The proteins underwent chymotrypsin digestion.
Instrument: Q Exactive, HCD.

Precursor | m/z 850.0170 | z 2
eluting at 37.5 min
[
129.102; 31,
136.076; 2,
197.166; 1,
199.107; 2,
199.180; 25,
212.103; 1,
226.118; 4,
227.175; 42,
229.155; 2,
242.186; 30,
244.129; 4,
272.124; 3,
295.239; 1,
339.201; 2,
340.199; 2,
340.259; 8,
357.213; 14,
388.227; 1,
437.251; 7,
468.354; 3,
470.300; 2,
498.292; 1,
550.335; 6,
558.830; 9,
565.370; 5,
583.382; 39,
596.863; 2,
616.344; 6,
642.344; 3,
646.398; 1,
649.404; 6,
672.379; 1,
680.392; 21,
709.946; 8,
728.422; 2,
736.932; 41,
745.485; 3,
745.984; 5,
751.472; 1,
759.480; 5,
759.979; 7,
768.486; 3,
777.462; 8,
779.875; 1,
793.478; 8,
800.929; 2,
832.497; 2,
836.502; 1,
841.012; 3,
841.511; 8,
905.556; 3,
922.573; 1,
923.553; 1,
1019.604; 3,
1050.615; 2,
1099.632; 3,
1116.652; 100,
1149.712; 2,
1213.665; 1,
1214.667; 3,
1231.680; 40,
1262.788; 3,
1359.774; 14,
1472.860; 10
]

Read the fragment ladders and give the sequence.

The precursor ion at m/z 850.0170 carries charge 2+, so its neutral mass is 1698.019 Da.

y series, C-terminal end first, starting from the mass of water plus a proton (19.018):
y 437.251: +418.233 = an unassigned stretch
y 550.335: +113.084 = L/I
y 649.404: +99.069 = V
y 777.462: +128.058 = Q
y 905.556: +128.094 = K
y 1019.604: +114.048 = N
y 1116.652: +97.048 = P
y 1231.680: +115.028 = D
y 1359.774: +128.094 = K
y 1472.860: +113.086 = L/I
Step from the last y ion to MH+: 226.17 = perhaps L/I + L/I

b series | from N-terminus | start H+ (1.007):
b2 227.175: +226.168 = perhaps L/I + L/I
b3 340.259: +113.084 = L/I
b4 468.354: +128.095 = K
b5 583.382: +115.028 = D
b 922.573: +339.191 = an unassigned stretch
b 1262.788: +340.215 = an unassigned stretch
What remains between the final b ion and the whole peptide (MH+, less water)? 418.23 = an unassigned stretch

Sequence with mass gaps: <226.168>LKDPNKQVL<418.233>. Read L as L or I.

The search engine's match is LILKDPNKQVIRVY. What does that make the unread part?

LI weighs 226.168, for the gap of 226.168.
RVY weighs 418.233, for the gap of 418.233.
Calculated mass 1698.019 Da; observed 1698.019 Da.

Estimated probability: 99%
Peaks accounted for:
| m/z | ion |
|---|---|
| 437.251 | y3 |
| 550.335 | y4 |
| 649.404 | y5 |
| 777.462 | y6 |
| 905.556 | y7 |
| 1019.604 | y8 |
| 1116.652 | y9 |
| 558.830 | y9++ |
| 1231.680 | y10 |
| 616.344 | y10++ |
| 1359.774 | y11 |
| 680.392 | y11++ |
| 1472.860 | y12 |
| 736.932 | y12++ |
| 793.478 | y13++ |
| 227.175 | b2 |
| 340.259 | b3 |
| 468.354 | b4 |
| 583.382 | b5 |
| 922.573 | b8 |
| 1262.788 | b11 |
| 709.946 | b12++ |
| 759.480 | b13++ |
| 1099.632 | y9-NH3 |
| 1213.665 | y10-H2O |
| 728.422 | y12-NH3++ |
| 565.370 | b5-H2O |
| 199.180 | a2 |
| 841.012 | precursor-H2O++ |
| 841.511 | precursor-NH3++ |
| 212.103 | int PN |
| 242.186 | int LK |
| 244.129 | int KD |
| 340.199 | int PNK |
| 357.213 | int LKD |
| 470.300 | int ILKD |
| 136.076 | immonium Y |
| 759.979 | b13++ iso1 |